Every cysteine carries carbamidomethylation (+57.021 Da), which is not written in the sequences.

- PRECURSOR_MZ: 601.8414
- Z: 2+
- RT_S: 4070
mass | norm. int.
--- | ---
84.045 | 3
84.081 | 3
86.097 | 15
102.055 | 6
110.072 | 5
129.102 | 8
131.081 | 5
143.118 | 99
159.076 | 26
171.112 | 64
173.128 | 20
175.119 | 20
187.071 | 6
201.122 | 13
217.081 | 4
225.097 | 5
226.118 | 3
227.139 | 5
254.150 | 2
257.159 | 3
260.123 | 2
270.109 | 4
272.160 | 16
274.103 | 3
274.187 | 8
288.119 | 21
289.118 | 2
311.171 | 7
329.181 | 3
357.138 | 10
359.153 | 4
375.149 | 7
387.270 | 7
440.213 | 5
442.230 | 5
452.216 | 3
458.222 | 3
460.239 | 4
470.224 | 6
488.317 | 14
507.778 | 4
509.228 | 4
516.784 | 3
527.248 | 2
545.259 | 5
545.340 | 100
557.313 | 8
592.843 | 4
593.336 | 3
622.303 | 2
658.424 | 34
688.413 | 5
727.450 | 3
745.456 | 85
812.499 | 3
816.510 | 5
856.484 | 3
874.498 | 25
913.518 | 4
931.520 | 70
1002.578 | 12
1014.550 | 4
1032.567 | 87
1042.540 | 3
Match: AVTGESIGTIVR (near certain)
Error: +1.3 ppm | Explained intensity: 88% | Cleavages seen: 10 of 11 | From protein: Uridylate kinase (pyrH, A0ABM5LWD0) | Protein's organism: Bacillus atrophaeus | Neutral mass: 1201.668 Da | Stretches of unproven order: A1-V2
Fragment ions: 84.045 -> E-H2O immonium | 86.097 -> L/I immonium | 102.055 -> E immonium | 131.081 -> TG-CO internal | 143.118 -> a2 | 159.076 -> TG internal | 171.112 -> b2 | 173.128 -> VT-CO internal | 175.119 -> y1 | 187.071 -> GE internal | 201.122 -> VT internal | 217.081 -> ES internal | 254.150 -> b3-H2O | 257.159 -> y2-NH3 | 270.109 -> TGE-H2O internal | 272.160 -> b3 | 274.103 -> GES internal | 274.187 -> y2 | 288.119 -> TGE internal | 311.171 -> b4-H2O | 329.181 -> b4 | 375.149 -> TGES internal | 387.270 -> y3 | 440.213 -> b5-H2O | 458.222 -> b5 | 488.317 -> y4 | 507.778 -> y10-H2O^2+ | 516.784 -> y10^2+ | 527.248 -> b6-H2O | 545.259 -> b6 | 545.340 -> y5 | 557.313 -> y11-H2O^2+ | 658.424 -> y6 | 727.450 -> y7-H2O | 745.456 -> y7 | 856.484 -> y8-H2O | 874.498 -> y8 | 931.520 -> y9 | 1014.550 -> y10-H2O | 1032.567 -> y10

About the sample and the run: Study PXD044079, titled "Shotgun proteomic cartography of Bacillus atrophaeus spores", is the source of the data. Organism: Bacillus atrophaeus ATCC 9372. Proteins were cut into peptides with trypsin. Spectra were acquired on Q Exactive HF.